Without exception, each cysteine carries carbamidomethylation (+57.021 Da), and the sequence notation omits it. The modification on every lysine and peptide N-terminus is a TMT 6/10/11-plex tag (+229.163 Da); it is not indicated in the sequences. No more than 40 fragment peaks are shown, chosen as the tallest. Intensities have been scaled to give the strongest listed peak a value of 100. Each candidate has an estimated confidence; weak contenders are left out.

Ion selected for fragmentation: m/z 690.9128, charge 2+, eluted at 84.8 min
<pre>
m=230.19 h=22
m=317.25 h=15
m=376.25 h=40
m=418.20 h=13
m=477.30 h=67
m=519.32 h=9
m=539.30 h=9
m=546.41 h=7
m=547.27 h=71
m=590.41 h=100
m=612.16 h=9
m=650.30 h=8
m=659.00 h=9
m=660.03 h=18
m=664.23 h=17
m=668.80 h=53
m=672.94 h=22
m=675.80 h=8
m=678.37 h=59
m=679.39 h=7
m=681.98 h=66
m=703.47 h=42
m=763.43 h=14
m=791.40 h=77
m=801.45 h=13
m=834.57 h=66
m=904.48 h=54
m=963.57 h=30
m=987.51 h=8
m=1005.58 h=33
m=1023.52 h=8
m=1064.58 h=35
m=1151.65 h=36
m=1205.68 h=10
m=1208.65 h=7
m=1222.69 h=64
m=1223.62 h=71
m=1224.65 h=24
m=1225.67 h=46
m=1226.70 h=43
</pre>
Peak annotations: 376.25 (y1 +K), 477.30 (y2 +T), 590.41 (y3 +L), 703.47 (y4 +I), 834.57 (y5 +M), 963.57 (y6 +E), 1064.58 (y7 +T), 317.25 (b1 +S), 418.20 (b2 +T), 547.27 (b3 +E), 678.37 (b4 +M), 791.40 (b5 +I), 904.48 (b6 +L), 1005.58 (b7 +T), 987.51 (b7-H2O), 519.32 (a3), 650.30 (a4), 763.43 (a5), 681.98 (parent-H2O(2+)), 679.39 (b4 13C)
Peptide: STEMILTK (99%)
Modifications: only the fixed ones | Elemental formula: C55[13C]8H111N11[15N]2O18S | Calculated mass: 1379.8100 Da | Precursor error: +0.8 ppm | Bond coverage: 7 of 7 | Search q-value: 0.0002 | From protein: MAX gene-associated protein (MGA, Q8IWI9) | Species: Homo sapiens

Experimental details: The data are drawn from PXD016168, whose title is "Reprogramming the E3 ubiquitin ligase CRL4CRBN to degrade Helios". organism=Homo sapiens. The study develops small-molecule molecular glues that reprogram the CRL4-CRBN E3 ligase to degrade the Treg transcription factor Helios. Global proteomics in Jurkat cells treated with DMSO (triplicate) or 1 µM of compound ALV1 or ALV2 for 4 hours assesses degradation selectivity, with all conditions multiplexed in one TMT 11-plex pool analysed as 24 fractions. Recorded for this sample: run type: fraction series; strain: Jurkat; material: cells; health: T-cell acute lymphoblastic leukemia cell line; time: 4 hours; tmt channels: vehicle (DMSO) x3, ALV1 1 µM, ALV2 1 µM; fraction: 7. Peptides were generated by digestion with trypsin. The measurements used Orbitrap Fusion Lumos as the mass spectrometer and CID for fragmentation. The fragment scans are low resolution (about ±0.5 m/z).